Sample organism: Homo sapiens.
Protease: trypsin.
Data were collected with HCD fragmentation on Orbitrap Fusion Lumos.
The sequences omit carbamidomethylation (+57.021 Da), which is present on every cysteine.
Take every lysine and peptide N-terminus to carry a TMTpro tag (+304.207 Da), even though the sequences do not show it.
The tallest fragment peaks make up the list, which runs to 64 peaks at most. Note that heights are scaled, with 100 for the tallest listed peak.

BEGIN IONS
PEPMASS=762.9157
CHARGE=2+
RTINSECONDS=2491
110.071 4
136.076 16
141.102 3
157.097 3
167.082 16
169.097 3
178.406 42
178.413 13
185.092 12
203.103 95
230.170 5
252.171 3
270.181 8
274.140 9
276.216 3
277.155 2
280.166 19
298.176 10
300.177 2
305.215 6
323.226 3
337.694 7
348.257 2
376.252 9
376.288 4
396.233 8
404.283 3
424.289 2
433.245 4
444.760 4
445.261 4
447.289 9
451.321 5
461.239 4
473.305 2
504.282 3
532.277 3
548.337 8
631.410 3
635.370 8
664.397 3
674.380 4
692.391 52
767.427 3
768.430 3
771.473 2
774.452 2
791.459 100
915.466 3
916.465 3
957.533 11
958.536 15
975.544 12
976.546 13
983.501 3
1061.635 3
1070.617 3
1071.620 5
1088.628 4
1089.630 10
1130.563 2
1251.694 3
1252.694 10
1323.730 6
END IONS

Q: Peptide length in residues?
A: A total of 13 residues.

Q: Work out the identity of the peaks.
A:
  203.103 y2
  274.140 y3
  376.252 b1
  447.289 b2
  548.337 b3
  635.370 b4
  692.391 b5
  791.459 b6
  975.544 b8
  1088.628 b9
  1251.694 b10
  185.092 y2-H2O
  532.277 y5-H2O
  674.380 b5-H2O
  957.533 b8-H2O
  1070.617 b9-H2O
  348.257 a1
  664.397 a5
  141.102 internal AP-CO
  157.097 internal GV
  169.097 internal AP
  277.155 internal IY
  280.166 internal PSI-H2O
  298.176 internal PSI
  461.239 internal PSIY
  136.076 imm(Y)
  305.215 whole tag
  976.546 b8+i

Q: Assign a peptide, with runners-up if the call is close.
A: AATSGVPSIYAPS [0.99]

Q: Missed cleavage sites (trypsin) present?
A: Zero.

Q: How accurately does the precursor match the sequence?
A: Theoretical m/z 762.9151; mass error +0.8 ppm.

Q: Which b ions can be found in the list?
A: b1, b2, b3, b4, b5, b6, b8, b9 and b10.